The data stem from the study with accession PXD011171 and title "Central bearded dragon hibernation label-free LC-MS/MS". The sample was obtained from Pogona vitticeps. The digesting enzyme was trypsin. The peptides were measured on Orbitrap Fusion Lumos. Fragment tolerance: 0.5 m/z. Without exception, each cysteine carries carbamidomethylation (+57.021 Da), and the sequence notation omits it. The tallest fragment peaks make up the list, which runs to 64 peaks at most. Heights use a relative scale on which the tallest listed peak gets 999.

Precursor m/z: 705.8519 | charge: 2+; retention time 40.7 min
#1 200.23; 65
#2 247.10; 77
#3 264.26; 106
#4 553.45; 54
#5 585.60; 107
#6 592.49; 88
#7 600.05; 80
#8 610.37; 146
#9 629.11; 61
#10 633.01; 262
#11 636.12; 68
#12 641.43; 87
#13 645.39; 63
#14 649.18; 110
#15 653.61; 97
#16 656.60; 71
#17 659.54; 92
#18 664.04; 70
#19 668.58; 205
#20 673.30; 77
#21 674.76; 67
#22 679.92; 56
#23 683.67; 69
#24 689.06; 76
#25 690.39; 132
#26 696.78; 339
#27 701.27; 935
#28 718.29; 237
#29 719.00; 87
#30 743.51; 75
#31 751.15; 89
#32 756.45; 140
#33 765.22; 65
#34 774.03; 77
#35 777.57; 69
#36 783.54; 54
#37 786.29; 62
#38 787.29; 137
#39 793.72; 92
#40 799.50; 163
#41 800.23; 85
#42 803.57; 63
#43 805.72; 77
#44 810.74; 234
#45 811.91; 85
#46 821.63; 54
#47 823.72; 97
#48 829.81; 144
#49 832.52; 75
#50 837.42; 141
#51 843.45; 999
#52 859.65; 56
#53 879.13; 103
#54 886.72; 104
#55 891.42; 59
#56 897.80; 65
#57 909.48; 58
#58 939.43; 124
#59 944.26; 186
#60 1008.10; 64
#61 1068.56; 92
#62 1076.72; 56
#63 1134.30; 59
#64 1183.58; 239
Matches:
- NLDEETVGHQLR (prob. 90%)
Modifications: none
Error: -0.5 ppm
Matched intensity: 16%
Cleavages seen: 6 of 11
Order not shown by the fragments: E5-V7, H9-R12
Identified fragments:
precursor-H2O^2+: 696.78
y10: 1183.58
y5: 610.37
y8: 939.43
y11^2+: 649.18
y9: 1068.56
y10^2+ or y5-H2O: 592.49
a2: 200.23
y4: 553.45
b7-H2O: 783.54